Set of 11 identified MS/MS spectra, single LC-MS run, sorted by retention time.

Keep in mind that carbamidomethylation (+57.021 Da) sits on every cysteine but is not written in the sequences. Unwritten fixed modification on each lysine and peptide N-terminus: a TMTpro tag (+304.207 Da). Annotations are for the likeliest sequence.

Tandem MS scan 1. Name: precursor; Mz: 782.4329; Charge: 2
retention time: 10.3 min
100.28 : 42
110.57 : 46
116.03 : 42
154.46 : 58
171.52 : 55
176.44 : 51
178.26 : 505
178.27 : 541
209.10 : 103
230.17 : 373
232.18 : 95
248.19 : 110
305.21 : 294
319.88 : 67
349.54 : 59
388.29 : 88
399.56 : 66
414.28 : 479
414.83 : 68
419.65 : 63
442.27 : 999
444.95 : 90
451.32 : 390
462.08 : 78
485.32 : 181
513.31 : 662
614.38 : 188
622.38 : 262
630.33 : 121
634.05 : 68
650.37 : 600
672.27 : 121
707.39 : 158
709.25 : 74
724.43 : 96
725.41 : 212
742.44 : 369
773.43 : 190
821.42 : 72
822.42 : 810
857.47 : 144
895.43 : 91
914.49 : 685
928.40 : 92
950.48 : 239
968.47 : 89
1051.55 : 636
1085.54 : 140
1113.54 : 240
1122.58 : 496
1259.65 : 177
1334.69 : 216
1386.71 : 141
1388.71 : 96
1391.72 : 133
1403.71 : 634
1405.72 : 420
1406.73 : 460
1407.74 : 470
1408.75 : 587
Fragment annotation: 451.32 y1 +K; 614.38 y2 +Y; 742.44 y3 +Q; 857.47 y4 +D; 914.49 y5 +G; 1051.55 y6 +H; 1122.58 y7 +A; 442.27 b1 +H; 513.31 b2 +A; 650.37 b3 +H; 707.39 b4 +G; 822.42 b5 +D; 950.48 b6 +Q; 1113.54 b7 +Y; 724.43 y3-H2O; 725.41 y3-NH3; 414.28 a1; 485.32 a2; 622.38 a3; 1085.54 a7; 773.43 prec-H2O++; 209.10 internal AH; 305.21 cleaved tag
Candidate: HAHGDQYK
Match confidence: 99%
Precursor error: +3.9 ppm; Intensity explained: 57%; Bonds covered: 7 of 7

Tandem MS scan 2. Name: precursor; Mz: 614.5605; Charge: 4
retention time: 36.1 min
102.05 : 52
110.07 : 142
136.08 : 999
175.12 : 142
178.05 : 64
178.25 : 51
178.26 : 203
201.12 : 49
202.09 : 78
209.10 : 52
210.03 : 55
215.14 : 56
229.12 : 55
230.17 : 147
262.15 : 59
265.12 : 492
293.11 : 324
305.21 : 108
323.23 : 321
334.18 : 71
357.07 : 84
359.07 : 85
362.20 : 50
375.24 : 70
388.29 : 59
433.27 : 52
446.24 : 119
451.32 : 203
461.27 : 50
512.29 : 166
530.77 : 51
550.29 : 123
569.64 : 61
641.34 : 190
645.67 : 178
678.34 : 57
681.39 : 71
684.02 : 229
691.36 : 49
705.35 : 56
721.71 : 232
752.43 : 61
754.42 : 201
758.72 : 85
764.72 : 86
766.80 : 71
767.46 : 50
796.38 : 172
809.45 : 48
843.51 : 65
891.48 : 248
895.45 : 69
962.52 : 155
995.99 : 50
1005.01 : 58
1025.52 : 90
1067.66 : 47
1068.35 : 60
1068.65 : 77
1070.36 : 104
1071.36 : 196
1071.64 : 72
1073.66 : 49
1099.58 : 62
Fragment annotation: 175.12 y1 +R; 262.15 y2 +S; 375.24 y3 +I; 512.29 y4 +H; 641.34 y5 +E; 754.42 y6 +L; 891.48 y7 +H; 446.24 y7++; 962.52 y8 +A; 1099.58 y9 +H; 550.29 y9++; 102.05 immonium E; 110.07 immonium H; 136.08 immonium Y; 305.21 cleaved tag
Candidate: YEIDLDTSDHAHLEHISR
Match confidence: 99%
Precursor error: +1.2 ppm; Intensity explained: 36%; Bonds covered: 9 of 17

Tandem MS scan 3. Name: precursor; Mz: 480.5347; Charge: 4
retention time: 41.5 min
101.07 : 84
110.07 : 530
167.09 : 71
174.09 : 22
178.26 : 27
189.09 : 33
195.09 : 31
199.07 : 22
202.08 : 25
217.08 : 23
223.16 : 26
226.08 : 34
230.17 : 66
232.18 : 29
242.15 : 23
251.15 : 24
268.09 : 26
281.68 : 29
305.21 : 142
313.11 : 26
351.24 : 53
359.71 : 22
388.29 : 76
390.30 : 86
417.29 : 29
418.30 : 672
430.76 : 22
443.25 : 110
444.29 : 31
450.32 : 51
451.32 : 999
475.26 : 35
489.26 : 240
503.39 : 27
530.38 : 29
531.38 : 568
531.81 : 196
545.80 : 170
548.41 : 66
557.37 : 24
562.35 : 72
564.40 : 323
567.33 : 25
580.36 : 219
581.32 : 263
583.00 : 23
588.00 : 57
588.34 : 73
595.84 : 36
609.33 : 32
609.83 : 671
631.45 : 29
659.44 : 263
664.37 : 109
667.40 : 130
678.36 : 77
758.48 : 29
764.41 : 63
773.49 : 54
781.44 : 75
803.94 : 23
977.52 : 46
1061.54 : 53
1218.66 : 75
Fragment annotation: 451.32 y1 +K; 564.40 y2 +L; 351.24 y3++ +H; 758.48 y4 +G; 977.52 b5; 489.26 b5++; 545.80 b6++ +I; 581.32 b7++ +A; 1218.66 b8 +G; 609.83 b8++; 678.36 b9++ +H; 664.37 y9-H2O++; 557.37 b2-NH3; 167.09 internal GH-CO; 195.09 internal GH; 223.16 internal HL-CO; 242.15 internal IAG; 251.15 internal HL; 110.07 immonium H; 305.21 cleaved tag
Candidate: RLCENIAGHLK
Match confidence: 99%
Precursor error: +1.5 ppm; Intensity explained: 52%; Bonds covered: 6 of 10

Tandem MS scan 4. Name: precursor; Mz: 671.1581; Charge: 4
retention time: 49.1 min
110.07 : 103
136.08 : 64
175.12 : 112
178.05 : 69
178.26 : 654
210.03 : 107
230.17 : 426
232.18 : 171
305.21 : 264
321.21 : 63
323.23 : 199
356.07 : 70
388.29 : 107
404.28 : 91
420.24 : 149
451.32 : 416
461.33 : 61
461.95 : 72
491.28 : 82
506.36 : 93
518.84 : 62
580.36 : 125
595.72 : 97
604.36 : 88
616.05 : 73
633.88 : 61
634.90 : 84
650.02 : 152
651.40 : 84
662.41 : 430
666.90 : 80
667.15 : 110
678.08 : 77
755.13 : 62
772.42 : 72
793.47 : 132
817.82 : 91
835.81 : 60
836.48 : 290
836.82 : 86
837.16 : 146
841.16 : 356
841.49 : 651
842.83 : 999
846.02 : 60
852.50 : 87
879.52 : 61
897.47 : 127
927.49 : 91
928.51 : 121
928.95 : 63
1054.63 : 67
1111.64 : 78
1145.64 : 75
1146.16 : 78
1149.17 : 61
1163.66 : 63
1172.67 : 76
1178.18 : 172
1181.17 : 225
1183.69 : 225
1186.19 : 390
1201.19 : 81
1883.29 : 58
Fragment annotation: 451.32 y1 +K; 580.36 y2 +E; 651.40 y3 +A; 836.48 y5 +AN; 634.90 y6++ +K; 420.24 b1 +D; 491.28 b2 +A; 604.36 b3 +L; 518.84 b4++ +K; 633.88 b6++ +TE; 616.05 b8+++ +FK; 666.90 prec-NH3++++; 305.21 cleaved tag; 667.15 prec-NH3++++ M+1
Candidate: DALKTEFKANAEK
Match confidence: 99%
Precursor error: +4.7 ppm; Intensity explained: 19%; Bonds covered: 10 of 12

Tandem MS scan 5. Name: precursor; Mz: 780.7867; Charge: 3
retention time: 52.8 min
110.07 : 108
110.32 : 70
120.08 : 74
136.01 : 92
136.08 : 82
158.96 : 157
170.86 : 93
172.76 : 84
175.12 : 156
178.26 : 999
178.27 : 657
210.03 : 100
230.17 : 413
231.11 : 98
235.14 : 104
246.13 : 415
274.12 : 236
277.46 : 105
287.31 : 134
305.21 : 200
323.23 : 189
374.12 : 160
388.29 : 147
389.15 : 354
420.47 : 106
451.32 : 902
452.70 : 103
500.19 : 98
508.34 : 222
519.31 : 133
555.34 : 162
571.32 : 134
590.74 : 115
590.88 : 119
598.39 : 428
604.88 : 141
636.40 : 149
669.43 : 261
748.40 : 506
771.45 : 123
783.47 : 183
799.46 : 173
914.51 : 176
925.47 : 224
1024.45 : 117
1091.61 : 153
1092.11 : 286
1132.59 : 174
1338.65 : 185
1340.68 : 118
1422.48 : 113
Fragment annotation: 451.32 y1 +K; 508.34 y2 +G; 636.40 y3 +Q; 799.46 y4 +Y; 1132.59 y7 +GFE; 519.31 b2 +VD; 555.34 b5++ +KSA; 604.88 b6++ +V; 771.45 b9++ +GFE; 120.08 immonium F; 136.08 immonium Y; 305.21 cleaved tag
Candidate: VDKSAVGFEYQGK
Match confidence: 99%
Precursor error: +3.2 ppm; Intensity explained: 23%; Bonds covered: 7 of 12

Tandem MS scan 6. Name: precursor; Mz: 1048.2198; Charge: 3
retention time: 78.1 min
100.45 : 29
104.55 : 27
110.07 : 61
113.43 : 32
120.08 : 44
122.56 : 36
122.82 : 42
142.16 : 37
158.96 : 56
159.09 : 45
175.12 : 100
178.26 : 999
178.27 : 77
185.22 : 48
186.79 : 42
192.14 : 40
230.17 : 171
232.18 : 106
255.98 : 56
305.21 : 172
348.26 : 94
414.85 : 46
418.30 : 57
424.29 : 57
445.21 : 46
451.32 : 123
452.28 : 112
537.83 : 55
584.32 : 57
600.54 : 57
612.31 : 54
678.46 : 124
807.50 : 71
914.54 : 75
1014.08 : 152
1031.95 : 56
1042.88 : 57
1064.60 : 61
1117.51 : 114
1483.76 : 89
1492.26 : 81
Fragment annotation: 175.12 y1 +R; 678.46 y3 +AK; 807.50 y4 +E; 1064.60 y7 +GAE; 452.28 b1 +F; 612.31 b2 +C; 1117.51 b6; 424.29 a1; 584.32 a2; 120.08 immonium F; 159.09 immonium W; 305.21 cleaved tag
Candidate: FCGWFDAELSEKGAEEAKR
Match confidence: 90%
Precursor error: +0.0 ppm; Intensity explained: 26%; Bonds covered: 7 of 18

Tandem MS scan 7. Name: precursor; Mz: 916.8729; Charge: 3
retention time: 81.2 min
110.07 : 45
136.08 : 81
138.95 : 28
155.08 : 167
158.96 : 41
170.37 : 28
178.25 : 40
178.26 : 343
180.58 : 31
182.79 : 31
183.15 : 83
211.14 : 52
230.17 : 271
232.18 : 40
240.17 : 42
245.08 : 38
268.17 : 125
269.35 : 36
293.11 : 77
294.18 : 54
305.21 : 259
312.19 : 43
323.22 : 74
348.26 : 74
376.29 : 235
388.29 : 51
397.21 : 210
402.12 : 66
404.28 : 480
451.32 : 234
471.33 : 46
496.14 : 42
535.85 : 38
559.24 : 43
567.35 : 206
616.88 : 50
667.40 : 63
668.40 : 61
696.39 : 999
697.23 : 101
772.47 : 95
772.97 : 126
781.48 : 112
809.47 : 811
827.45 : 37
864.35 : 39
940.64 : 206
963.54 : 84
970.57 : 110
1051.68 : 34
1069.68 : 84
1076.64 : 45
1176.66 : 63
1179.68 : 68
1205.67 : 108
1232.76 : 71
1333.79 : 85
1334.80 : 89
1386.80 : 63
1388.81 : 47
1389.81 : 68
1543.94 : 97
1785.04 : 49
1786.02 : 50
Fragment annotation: 451.32 y1 +K; 940.64 y3 +GK; 1069.68 y4 +E; 1232.76 y5 +Y; 616.88 y5++; 1333.79 y6 +T; 667.40 y6++; 1543.94 y8 +PI; 772.47 y8++; 970.57 y12++; 404.28 b1 +V; 567.35 b2 +Y; 696.39 b3 +E; 809.47 b4 +I; 963.54 b6 +PG; 1076.64 b7 +L; 1205.67 b8 +E; 1051.68 y4-H2O; 376.29 a1; 668.40 a3; 781.48 a4; 155.08 internal PG; 183.15 internal IP-CO; 211.14 internal IP; 268.17 internal IPG; 293.11 internal YE; 294.18 internal PIT-H2O; 312.19 internal PIT; 397.21 internal EIPG; 136.08 immonium Y; 305.21 cleaved tag; 772.97 y8++ M+1; 1334.80 y6 M+1
Candidate: VYEIPGLEPITYEGKK
Match confidence: 99%
Precursor error: +1.4 ppm; Intensity explained: 73%; Bonds covered: 12 of 15

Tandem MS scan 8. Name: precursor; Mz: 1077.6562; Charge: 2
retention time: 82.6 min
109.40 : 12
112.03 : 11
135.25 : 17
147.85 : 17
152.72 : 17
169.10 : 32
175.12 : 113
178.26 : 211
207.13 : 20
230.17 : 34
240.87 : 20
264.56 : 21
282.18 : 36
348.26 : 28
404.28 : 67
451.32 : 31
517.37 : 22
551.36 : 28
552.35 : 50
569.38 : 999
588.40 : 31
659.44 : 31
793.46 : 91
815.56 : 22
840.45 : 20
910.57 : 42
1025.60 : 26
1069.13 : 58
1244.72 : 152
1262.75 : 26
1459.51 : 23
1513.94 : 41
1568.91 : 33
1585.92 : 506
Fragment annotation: 175.12 y1 +R; 569.38 y5; 910.57 y8 +ILD; 1025.60 y9 +D; 404.28 b1 +V; 517.37 b2 +I; 588.40 b3 +A; 659.44 b4 +A; 1244.72 b9; 1585.92 b12 +ILD; 793.46 b12++; 552.35 y5-NH3; 1262.75 y11-H2O; 1568.91 b12-NH3; 1069.13 prec-NH3++; 169.10 internal PA; 282.18 internal PAL
Candidate: VIAATNRVDILDPALLR
Match confidence: 99%
Precursor error: +5.6 ppm; Intensity explained: 80%; Bonds covered: 8 of 16

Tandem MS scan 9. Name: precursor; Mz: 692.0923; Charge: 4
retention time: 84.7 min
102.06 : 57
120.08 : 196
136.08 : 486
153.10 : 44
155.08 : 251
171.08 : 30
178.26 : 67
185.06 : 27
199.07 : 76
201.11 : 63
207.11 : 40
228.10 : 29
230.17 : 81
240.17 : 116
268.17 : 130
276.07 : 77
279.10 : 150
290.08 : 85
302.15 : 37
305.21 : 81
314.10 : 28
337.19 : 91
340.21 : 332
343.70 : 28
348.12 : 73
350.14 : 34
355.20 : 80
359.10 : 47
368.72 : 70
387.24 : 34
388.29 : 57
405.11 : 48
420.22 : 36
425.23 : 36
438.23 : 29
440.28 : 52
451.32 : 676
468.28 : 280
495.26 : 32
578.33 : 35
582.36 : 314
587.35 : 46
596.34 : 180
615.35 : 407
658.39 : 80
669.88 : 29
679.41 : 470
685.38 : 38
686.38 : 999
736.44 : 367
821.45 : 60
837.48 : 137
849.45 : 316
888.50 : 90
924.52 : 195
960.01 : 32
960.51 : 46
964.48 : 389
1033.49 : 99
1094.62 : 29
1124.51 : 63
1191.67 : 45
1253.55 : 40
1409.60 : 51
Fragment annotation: 451.32 y1 +K; 582.36 y2 +M; 679.41 y3 +P; 340.21 y3++; 736.44 y4 +G; 368.72 y4++; 837.48 y5 +T; 924.52 y6 +S; 1094.62 y8 +GI; 1191.67 y9 +P; 596.34 y9++; 669.88 y10++ +F; 468.28 b1 +Y; 615.35 b2 +F; 686.38 b3 +A; 849.45 b4 +Y; 964.48 b5 +D; 1124.51 b6 +C; 1253.55 b7 +E; 1409.60 b9-H2O; 440.28 a1; 587.35 a2; 658.39 a3; 821.45 a4; 155.08 internal PG; 268.17 internal PGI; 276.07 internal DC; 279.10 internal YD; 290.08 internal CE; 302.15 internal FPG; 350.14 internal AYD; 355.20 internal PGIS; 405.11 internal DCE; 102.06 immonium E; 120.08 immonium F; 136.08 immonium Y; 305.21 cleaved tag
Candidate: YFAYDCESSFPGISTGPMK
Match confidence: 99%
Precursor error: +1.0 ppm; Intensity explained: 84%; Bonds covered: 16 of 18

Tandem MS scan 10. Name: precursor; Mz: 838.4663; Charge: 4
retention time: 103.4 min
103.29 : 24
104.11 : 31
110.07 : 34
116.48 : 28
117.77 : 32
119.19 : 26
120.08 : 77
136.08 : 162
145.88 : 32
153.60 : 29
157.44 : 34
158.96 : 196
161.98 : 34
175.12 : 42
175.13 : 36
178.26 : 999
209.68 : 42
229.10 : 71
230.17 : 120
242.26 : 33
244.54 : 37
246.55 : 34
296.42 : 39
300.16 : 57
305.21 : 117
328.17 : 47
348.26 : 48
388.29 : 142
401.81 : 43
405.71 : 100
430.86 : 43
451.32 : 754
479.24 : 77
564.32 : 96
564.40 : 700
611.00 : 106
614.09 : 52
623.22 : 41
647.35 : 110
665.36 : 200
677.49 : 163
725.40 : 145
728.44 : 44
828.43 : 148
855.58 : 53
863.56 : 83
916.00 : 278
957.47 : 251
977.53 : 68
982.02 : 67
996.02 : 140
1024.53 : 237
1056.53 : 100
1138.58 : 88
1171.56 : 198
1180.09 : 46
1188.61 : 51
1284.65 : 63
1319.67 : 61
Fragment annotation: 451.32 y1 +K; 564.40 y2 +I; 677.49 y3 +L; 863.56 y5 +DA; 564.32 b2 +MQ; 665.36 b3 +T; 828.43 b4 +Y; 957.47 b5 +E; 1056.53 b6 +V; 1171.56 b7 +D; 1284.65 b8 +L; 916.00 b10++ +NK; 996.02 b11++ +C; 1024.53 b12++ +G; 1138.58 b14++ +PM; 647.35 b3-H2O; 229.10 internal PM; 300.16 internal LDA; 328.17 internal PMV; 136.08 immonium Y; 305.21 cleaved tag
Candidate: MQTYEVDLNKCGPMVLDALIK
Match confidence: 99%
Precursor error: +2.7 ppm; Intensity explained: 56%; Bonds covered: 15 of 20

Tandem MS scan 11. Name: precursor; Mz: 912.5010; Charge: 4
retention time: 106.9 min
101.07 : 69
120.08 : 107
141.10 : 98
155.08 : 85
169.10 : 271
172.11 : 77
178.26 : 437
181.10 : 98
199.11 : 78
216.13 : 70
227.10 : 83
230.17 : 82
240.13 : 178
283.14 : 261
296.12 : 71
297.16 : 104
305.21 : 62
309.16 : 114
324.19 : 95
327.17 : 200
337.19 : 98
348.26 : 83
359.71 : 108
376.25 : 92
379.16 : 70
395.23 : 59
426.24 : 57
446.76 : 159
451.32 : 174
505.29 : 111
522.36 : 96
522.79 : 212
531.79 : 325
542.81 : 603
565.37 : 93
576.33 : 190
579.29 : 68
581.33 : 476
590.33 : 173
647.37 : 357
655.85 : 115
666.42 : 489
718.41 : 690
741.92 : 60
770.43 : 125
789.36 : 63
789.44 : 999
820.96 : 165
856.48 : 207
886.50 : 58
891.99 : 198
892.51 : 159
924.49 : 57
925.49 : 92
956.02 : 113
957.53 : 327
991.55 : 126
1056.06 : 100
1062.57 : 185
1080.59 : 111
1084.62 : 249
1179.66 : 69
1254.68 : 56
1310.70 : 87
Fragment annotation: 451.32 y1 +K; 1084.62 y6; 542.81 y6++; 741.92 y10++; 770.43 y11++ +G; 820.96 y12++ +T; 856.48 y13++ +A; 891.99 y14++ +A; 956.02 y15++ +Q; 991.55 y16++ +A; 1056.06 y17++ +E; 565.37 b2 +FI; 666.42 b3 +T; 892.51 b5 +PE; 1080.59 b7 +ST; 1179.66 b8 +V; 1310.70 b9 +M; 1062.57 b7-H2O; 101.07 immonium Q; 120.08 immonium F; 305.21 cleaved tag
Candidate: FITPESTVMLLEAQAATGGIIDPHRNEK
Match confidence: 99%
Precursor error: +1.7 ppm; Intensity explained: 32%; Bonds covered: 16 of 27

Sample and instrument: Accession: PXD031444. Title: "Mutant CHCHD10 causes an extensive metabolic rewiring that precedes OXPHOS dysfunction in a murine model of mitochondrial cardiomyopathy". organism=Mus musculus. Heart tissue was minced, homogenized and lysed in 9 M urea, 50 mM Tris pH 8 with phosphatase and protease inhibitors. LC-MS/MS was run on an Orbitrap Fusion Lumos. Experimental condition: material: heart. The proteins had been digested by trypsin. The mass spectrometer used was Orbitrap Fusion Lumos, with HCD as the fragmentation method.